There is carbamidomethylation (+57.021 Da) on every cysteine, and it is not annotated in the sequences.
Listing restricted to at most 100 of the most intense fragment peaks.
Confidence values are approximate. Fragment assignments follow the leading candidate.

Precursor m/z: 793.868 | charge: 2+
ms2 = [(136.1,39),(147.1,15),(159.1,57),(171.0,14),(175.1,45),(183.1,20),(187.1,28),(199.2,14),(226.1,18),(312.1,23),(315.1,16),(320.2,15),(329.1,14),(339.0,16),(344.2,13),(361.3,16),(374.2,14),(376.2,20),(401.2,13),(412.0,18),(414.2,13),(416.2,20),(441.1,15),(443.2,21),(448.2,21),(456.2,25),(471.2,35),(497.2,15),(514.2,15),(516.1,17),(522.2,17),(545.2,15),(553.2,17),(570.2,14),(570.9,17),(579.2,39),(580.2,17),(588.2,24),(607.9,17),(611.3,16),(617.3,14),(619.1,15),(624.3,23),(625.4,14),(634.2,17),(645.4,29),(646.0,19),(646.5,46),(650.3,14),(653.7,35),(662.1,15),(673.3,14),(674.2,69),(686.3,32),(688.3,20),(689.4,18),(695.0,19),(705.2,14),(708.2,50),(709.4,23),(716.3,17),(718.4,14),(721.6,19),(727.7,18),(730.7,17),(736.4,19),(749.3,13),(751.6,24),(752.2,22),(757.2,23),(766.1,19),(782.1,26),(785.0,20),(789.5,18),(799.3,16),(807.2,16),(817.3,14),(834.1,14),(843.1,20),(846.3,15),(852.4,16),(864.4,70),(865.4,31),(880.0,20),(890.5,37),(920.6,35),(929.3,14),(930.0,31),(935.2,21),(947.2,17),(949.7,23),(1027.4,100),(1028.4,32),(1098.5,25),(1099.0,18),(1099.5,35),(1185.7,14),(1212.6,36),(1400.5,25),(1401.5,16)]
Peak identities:
| m/z | ion |
|---|---|
| 1027.4 | y8 |
| 864.4 | y7 |
| 708.2 | y5 |
| 175.1 | y1 |
| 136.1 | imm(Y) |
| 579.2 | y4 |
| 1212.6 | y10 |
| 471.2 | b5-H2O |
| 1028.4 | y8 iso1 |
| 865.4 | y7 iso1 |
| 187.1 | b2 |
| 1400.5 | y12 |
| 1098.5 | y9 |
| 709.4 | y5 iso1 |
| 448.2 | y3 |
| 785.0 | precursor-H2O²⁺ |
| 580.2 | y4 iso1 |
| 807.2 | y6 |
| 1401.5 | y12 iso1 |
| 361.3 | y2 |
| 514.2 | y8²⁺ |
| 846.3 | y7-H2O |
| 344.2 | y2-NH3 |
Proposed peptides: {"SVSTNAYGVEMSWR": 0.99}
Formula: C68H103N19O23S | Monoisotopic mass: 1585.7195 Da | Share of listed intensity explained: 32% | Cleavages seen: 11 of 13 | Measured neutral mass: 1585.721 Da

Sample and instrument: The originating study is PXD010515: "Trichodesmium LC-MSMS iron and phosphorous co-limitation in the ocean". The sample was obtained from Trichodesmium erythraeum IMS101. The sample: strain: IMS101. enzyme=trypsin. Instrument used: Orbitrap Fusion. MS2 resolution: low (0.5 m/z tolerance).